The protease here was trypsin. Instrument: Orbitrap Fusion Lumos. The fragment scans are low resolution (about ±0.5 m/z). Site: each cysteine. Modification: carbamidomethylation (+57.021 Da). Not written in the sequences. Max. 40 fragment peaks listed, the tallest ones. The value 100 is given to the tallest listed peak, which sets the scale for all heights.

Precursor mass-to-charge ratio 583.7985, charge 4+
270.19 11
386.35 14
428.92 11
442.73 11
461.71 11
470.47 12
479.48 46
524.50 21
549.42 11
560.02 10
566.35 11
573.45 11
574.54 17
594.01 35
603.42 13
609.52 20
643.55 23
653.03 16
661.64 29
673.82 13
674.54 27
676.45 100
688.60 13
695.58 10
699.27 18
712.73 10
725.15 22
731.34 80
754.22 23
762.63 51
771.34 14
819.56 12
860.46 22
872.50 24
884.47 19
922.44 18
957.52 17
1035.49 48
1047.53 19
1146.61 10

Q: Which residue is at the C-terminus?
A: The residue is arginine (R).

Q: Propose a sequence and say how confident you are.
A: KQHFDDIYVAENPVPFKER, 0.99

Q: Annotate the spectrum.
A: 676.45 (y5) | 872.50 (y7) | 594.01 (y10++) | 643.55 (y11++) | 725.15 (y12++) | 771.34 (b6) | 386.35 (b6++) | 884.47 (b7) | 442.73 (b7++) | 1047.53 (b8) | 524.50 (b8++) | 1146.61 (b9) | 609.52 (b10++) | 673.82 (b11++) | 731.34 (b12++) | 549.42 (y9-H2O++)

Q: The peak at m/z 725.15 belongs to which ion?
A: The ion y12++ gives the peak at m/z 725.15; it corresponds to the last 12 residues (YVAENPVPFKER), charge 2+.

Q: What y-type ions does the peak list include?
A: y5, y7, y10, y11 and y12.

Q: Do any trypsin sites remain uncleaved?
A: 2; cleavage was missed after K1 and K17.